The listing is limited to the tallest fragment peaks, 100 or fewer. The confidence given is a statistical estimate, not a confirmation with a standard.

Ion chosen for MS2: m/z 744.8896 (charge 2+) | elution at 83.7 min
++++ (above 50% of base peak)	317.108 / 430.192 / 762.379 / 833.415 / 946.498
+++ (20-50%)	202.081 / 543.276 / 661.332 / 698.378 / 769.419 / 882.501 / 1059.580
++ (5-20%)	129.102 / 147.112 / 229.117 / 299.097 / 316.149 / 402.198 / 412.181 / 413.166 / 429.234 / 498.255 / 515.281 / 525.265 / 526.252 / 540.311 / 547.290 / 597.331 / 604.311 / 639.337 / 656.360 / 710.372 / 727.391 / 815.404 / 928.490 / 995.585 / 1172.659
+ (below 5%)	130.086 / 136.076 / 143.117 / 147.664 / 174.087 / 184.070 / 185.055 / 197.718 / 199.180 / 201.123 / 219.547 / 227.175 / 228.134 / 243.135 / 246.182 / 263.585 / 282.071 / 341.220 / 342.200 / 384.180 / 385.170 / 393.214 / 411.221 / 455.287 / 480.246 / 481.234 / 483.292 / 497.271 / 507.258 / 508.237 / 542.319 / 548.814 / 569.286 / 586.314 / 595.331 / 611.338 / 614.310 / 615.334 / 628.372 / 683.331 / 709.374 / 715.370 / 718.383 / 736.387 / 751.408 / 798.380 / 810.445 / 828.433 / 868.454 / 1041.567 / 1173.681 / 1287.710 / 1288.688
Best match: NSDLILATGGPGM[Oxidation]VK
Reliability: almost certain
Monoisotopic mass: 1487.7654 Da; Mass error: -0.5 ppm; Share of listed intensity explained: 89%; Backbone bonds with an ion: 12 of 14; From protein: Aldehyde-alcohol dehydrogenase (CLOSTASPAR_00305, C0CTK7); Residues: 199-213; Taxon: [Clostridium] asparagiforme; Observed mass: 1487.765 Da
What each peak is: {"y1-H2O": 129.10, "y1-NH3": 130.09, "y1": 147.11, "a2": 174.09, "b2-H2O": 184.07, "b2-NH3": 185.06, "internal LI-CO": 199.18, "internal DL-CO": 201.12, "b2": 202.08, "internal LI": 227.18, "internal DL": 229.12, "y2": 246.18, "b3-H2O": 299.10, "internal SDL": 316.15, "b3": 317.11, "internal DLI": 342.20, "y3": 393.21, "a4": 402.20, "b4-H2O": 412.18, "b4-NH3": 413.17, "internal SDLI": 429.23, "b4": 430.19, "internal DLIL": 455.29, "y5-CH4SO": 483.29, "a5": 515.28, "b5-H2O": 525.27, "b5-NH3": 526.25, "y6-CH4SO": 540.31, "b5": 543.28, "y5": 547.29, "y7-CH4SO": 597.33, "y6": 604.31, "b6-NH3": 639.34, "b6": 656.36, "y7": 661.33, "y8-CH4SO": 698.38, "b7-NH3": 710.37, "b7": 727.39, "y8": 762.38, "y9-CH4SO": 769.42, "y9-H2O": 815.40, "y9": 833.42, "y10-CH4SO": 882.50, "y10-H2O": 928.49, "y10": 946.50, "y11-CH4SO": 995.59, "y11-H2O": 1041.57, "y11": 1059.58, "y12": 1172.66}

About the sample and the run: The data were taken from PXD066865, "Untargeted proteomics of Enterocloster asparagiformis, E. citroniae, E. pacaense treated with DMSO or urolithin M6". Experimental condition: material: cell lysate; treatment: vehicle (DMSO); time: 4 h. Digestion protease: trypsin. MS/MS acquired on Orbitrap Fusion.